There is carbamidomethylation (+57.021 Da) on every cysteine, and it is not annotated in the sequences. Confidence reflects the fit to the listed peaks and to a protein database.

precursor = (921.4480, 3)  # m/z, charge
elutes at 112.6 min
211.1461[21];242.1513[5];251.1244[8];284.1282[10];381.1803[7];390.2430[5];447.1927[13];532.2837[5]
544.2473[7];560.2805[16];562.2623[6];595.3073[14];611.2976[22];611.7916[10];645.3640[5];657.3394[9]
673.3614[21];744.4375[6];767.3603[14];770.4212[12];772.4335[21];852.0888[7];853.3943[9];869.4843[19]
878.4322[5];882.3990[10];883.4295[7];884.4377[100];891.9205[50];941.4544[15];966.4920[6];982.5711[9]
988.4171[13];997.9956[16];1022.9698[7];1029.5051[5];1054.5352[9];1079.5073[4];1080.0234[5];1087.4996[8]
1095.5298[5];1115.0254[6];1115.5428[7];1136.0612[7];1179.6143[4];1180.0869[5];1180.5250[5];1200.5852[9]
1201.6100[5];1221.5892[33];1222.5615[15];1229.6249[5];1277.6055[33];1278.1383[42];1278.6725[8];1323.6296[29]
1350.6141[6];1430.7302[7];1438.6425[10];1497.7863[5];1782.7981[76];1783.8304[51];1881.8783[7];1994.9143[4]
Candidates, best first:
1. AGLYEAIADHYMQVLVCQHECVR: 90%
Formula: C119H184N34O36S3; Calculated mass: 2761.2775 Da; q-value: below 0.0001; Protein match: Prolyl 3-hydroxylase 2 (P3H2, Q8IVL5); Position in protein: 267-289; Protein's organism: Homo sapiens; Observed mass: 2761.322 Da; Stretches of unproven order: A1-L3, Y4-E5, A8-V14, C17-R23
Peak identities:
  988.4171 y7
  1087.4996 y8
  544.2473 y8 2+
  1200.5852 y9
  1022.9698 y16 2+
  1079.5073 y17 2+
  1115.0254 y18 2+
  242.1513 b3
Looks chimeric with: LPPGEYILVPSTFEPNKDGDFCIR (3+), giving b2 211.1461, y4 595.3073, y6 767.3603, b9 982.5711, y11 1350.6141

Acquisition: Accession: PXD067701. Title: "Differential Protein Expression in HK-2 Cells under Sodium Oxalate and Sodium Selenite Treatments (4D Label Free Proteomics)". The material is from Homo sapiens. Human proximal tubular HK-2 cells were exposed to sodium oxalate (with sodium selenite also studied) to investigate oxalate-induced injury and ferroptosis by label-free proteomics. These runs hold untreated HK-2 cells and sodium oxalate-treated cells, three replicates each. Sample details: strain: HK-2; material: cells. The enzyme used for digestion was trypsin. Tandem mass spectra were obtained on Q Exactive by means of HCD fragmentation.